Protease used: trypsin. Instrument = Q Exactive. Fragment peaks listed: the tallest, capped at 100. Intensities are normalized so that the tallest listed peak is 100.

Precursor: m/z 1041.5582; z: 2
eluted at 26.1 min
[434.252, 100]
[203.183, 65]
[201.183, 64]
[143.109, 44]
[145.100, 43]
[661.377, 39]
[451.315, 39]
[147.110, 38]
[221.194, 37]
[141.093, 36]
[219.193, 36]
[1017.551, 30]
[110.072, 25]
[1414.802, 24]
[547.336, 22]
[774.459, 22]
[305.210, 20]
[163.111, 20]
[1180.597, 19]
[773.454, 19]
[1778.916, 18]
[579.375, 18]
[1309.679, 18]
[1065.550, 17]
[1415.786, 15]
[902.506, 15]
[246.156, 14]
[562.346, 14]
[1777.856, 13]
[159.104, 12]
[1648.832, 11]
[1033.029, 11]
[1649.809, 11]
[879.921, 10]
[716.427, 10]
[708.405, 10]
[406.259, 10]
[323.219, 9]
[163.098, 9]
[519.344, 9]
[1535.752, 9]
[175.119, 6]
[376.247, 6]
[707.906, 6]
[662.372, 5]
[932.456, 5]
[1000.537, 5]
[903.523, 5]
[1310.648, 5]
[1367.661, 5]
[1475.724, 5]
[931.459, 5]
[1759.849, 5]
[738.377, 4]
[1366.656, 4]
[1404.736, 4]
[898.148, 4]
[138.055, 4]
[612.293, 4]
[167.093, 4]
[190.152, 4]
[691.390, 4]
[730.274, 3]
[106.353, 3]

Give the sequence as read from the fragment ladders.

The uncharged mass of the precursor at m/z 1041.5582 (2+) is 2081.102 Da.

y ladder as read from the C-terminus, with water plus a proton (19.018) as the base:
y1 451.315: +432.297 = K(+304.21)
y2 579.375: +128.060 = Q
y3 716.427: +137.052 = H
y4 773.454: +57.027 = G
y5 902.506: +129.052 = E
y6 1065.550: +163.044 = Y
y? 1535.752: +470.202 = residues left unassigned
y? 1648.832: +113.080 = L/I
Going from the last y ion to the whole peptide (MH+): 433.28 = E with the terminal +304.21

Starting from a proton (1.007), the b series reads from the N-terminus:
b1 434.252: +433.245 = E with the terminal +304.21
b2 547.336: +113.084 = L/I
b3 661.377: +114.041 = N
b4 774.459: +113.082 = L/I
b6 1017.551: +243.092 = maybe D + Q, or E + N, or G + W; order not shown
b7 1180.597: +163.046 = Y
b9 1366.656: +186.059 = maybe A + D, or E + G; order not shown
MH+ minus water minus the last b ion: 697.44 = residues left unassigned

What the steps support is (+304.21)-ELNL{243.092}YEGHQK(+304.21); they leave the rest open. L = Leu or Ile.

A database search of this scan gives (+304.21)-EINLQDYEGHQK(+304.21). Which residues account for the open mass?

243.092 = QD (calculated 243.086)
Calculated mass 2081.100 Da; observed 2081.102 Da.

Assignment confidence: 99%
Peak labels: 110.07 imm H, 305.21 tag ion, 406.26 a1, 434.25 b1, 451.32 y1, 519.34 a2, 547.34 b2, 562.35 y2-NH3, 579.38 y2, 661.38 b3, 716.43 y3, 773.45 y4, 774.46 b4, 902.51 y5, 1000.54 b6-NH3, 1017.55 b6, 1033.03 parent-NH3++, 1065.55 y6, 1180.60 b7, 1309.68 b8, 1366.66 b9, 1367.66 b9 iso1, 1535.75 y10, 1648.83 y11